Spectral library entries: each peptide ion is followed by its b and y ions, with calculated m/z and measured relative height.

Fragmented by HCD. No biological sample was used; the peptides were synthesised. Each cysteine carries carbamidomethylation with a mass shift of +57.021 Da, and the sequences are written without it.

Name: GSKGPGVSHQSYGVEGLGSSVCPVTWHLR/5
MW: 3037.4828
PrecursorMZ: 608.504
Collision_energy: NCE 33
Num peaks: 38
137.081 2 b3 2+
145.061 9 b2
175.119 29 y1
214.119 3 b5 2+
273.156 4 b3
288.203 14 y2
330.177 12 b4
356.698 4 y5 2+
356.852 5 y8 3+
425.262 31 y3
454.759 38 y7 2+
468.238 7 b10 2+
484.251 5 b6
509.911 3 b16 3+
511.754 14 b11 2+
534.774 67 y8 2+
583.320 12 b7
584.308 15 y9 2+
593.286 12 b12 2+
611.341 29 y4
621.797 89 b13 2+
627.824 9 y10 2+
671.331 65 b14 2+
671.340 65 y11 2+
699.851 29 y12 2+
712.389 49 y5
735.852 11 b15 2+
756.393 12 y13 2+
764.363 63 b16 2+
784.904 6 y14 2+
807.411 10 b9
811.457 19 y6
849.416 5 b18 2+
849.425 5 y15 2+
908.510 100 y7
935.469 5 b10
1068.541 35 y8
1167.609 7 y9

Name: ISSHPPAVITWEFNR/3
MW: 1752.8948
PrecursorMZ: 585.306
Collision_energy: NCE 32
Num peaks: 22
175.119 10 y1
201.123 3 b2
289.162 5 y2
345.682 2 b7 2+
376.180 6 y5 2+
395.216 1 b8 2+
425.214 11 b4
426.704 4 y6 2+
436.230 42 y3
502.282 5 b10 2+
522.267 6 b5
565.273 72 y4
665.351 7 y11 2+
690.357 30 b7
751.352 84 y5
789.425 100 b8
820.913 2 y14 2+
852.400 98 y6
902.509 29 b9
965.484 14 y7
1003.557 6 b10
1329.695 2 y11

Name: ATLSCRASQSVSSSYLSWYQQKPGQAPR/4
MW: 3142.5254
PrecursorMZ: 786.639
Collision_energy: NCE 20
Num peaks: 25
173.092 20 b2
175.119 11 y1
488.237 13 b9 2+
531.753 54 b10 2+
581.288 14 b11 2+
624.804 29 b12 2+
679.852 22 y11 2+
723.368 58 y12 2+
766.382 28 y20 3+
779.910 98 y13 2+
793.367 16 b15 2+
847.409 17 b8
861.442 47 y14 2+
893.425 16 b17 2+
904.958 28 y15 2+
924.449 24 y24 3+
948.474 70 y16 2+
953.459 31 y25 3+
975.468 25 b9
986.465 15 b18 2+
991.990 100 y17 2+
1062.500 22 b10
1067.997 20 b19 2+
1085.040 17 y19 2+
1161.568 24 b11

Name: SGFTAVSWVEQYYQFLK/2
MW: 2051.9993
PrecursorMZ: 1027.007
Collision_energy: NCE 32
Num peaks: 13
147.113 45 y1
292.129 68 b3
464.214 95 b5
535.324 50 y4
563.282 46 b6
698.387 71 y5
861.451 44 y6
989.509 42 y7
1118.552 60 y8
1217.620 51 y9
1403.699 67 y10
1490.731 100 y11
1589.800 41 y12

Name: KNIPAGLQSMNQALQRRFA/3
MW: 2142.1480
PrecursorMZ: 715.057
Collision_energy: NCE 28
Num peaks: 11
243.145 3 b2
339.196 5 y5 2+
356.229 14 b3
661.343 1 y11 2+
725.373 2 y12 2+
781.915 1 y13 2+
810.425 4 y14 2+
845.944 7 y15 2+
894.470 100 y16 2+
951.012 14 y17 2+
1008.034 18 y18 2+

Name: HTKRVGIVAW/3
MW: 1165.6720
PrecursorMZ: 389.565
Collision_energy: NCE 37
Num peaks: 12
205.097 100 y1
239.114 27 b2
262.159 3 b4 2+
276.134 14 y2
340.204 22 b6 2+
396.746 41 b7 2+
446.280 20 b8 2+
481.798 3 b9 2+
523.310 3 b4
679.400 27 b6
792.484 39 b7
891.552 7 b8

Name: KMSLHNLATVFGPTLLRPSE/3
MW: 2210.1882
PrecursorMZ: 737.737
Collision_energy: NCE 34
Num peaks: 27
148.060 46 y1
332.145 20 y3
356.184 20 b6 2+
412.726 13 b7 2+
448.245 19 b8 2+
456.761 31 y8 2+
488.246 18 y4
498.768 25 b9 2+
548.303 11 b10 2+
597.318 11 b5
601.330 52 y5
621.837 5 b11 2+
650.348 6 b12 2+
711.361 11 b6
714.414 40 y6
815.462 41 y7
824.445 9 b7
895.482 13 b8
912.515 73 y8
969.536 100 y9
996.530 16 b9
1095.598 15 b10
1116.605 61 y10
1215.673 8 y11
1242.666 6 b11
1299.688 6 b12
1316.721 6 y12

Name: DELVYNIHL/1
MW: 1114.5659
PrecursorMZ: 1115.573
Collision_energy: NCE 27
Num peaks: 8
269.161 100 y2
358.161 61 b3
457.229 50 b4
620.293 42 b5
659.351 57 y5
734.336 42 b6
847.420 41 b7
984.479 58 b8

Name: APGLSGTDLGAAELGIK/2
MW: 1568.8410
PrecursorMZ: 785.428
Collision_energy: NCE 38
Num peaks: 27
147.113 36 y1
169.097 37 b2
226.119 100 b3
260.197 14 y2
317.218 42 y3
339.203 17 b4
426.235 5 b5
430.302 48 y4
483.256 3 b6
559.345 21 y5
630.382 20 y6
699.331 6 b8
701.419 9 y7
749.909 6 y16 2+
758.441 37 y8
812.415 3 b9
869.436 6 b10
871.525 23 y9
940.473 8 b11
986.552 13 y10
1011.511 3 b12
1087.599 7 y11
1140.553 4 b13
1144.621 17 y12
1231.653 32 y13
1344.737 3 y14
1401.758 8 y15

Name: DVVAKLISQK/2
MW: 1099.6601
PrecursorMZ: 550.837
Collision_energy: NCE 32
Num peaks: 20
147.113 20 y1
215.103 100 b2
275.171 6 y2
314.171 40 b3
358.737 11 y6 2+
362.203 36 y3
385.208 13 b4
394.255 18 y7 2+
443.790 91 y8 2+
475.287 21 y4
493.324 18 y9 2+
513.303 4 b5
588.372 38 y5
626.387 15 b6
716.466 38 y6
739.471 10 b7
787.504 77 y7
826.503 3 b8
886.572 49 y8
954.562 2 b9

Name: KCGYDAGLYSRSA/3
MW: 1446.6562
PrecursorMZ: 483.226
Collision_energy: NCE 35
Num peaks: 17
177.087 3 y2
289.133 2 b2
292.145 8 y5 2+
312.626 2 b5 2+
333.188 4 y3
346.154 1 b3
348.145 2 b6 2+
376.655 1 b7 2+
420.220 53 y4
509.218 5 b4
583.283 100 y5
624.245 19 b5
695.282 2 b6
696.367 8 y6
752.303 33 b7
753.389 8 y7
865.387 7 b8

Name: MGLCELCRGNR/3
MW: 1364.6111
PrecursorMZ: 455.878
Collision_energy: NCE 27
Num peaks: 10
175.119 2 y1
189.069 5 b2
302.153 1 b3
331.661 1 y5 2+
346.183 1 y3
388.203 2 y6 2+
452.725 6 y7 2+
532.740 28 y8 2+
589.282 18 y9 2+
617.793 100 y10 2+

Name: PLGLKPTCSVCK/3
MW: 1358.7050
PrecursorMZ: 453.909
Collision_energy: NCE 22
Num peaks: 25
147.113 4 y1
211.144 15 b2
268.166 2 b3
303.702 1 b6 2+
307.143 3 y2
327.141 1 y5 2+
354.226 1 b7 2+
381.250 1 b4
406.212 1 y3
426.191 6 y7 2+
434.241 2 b8 2+
477.758 1 b9 2+
490.239 6 y8 2+
493.244 2 y4
509.345 1 b5
527.292 1 b10 2+
546.781 2 y9 2+
575.291 100 y10 2+
607.307 1 b11 2+
631.833 59 y11 2+
653.275 2 y5
754.322 1 y6
851.375 15 y7
979.470 1 y8
1053.576 1 b10

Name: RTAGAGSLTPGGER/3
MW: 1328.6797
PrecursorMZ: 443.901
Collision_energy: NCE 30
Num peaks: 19
175.119 15 y1
181.095 1 y3 2+
257.640 1 b6 2+
258.132 49 y5 2+
301.156 4 b7 2+
308.656 5 y6 2+
329.193 1 b3
361.183 5 y3
386.215 3 b4
408.222 17 b9 2+
418.204 26 y4
457.252 6 b5
514.273 13 b6
515.257 100 y5
601.305 42 b7
616.305 16 y6
714.389 31 b8
729.389 1 y7
815.437 11 b9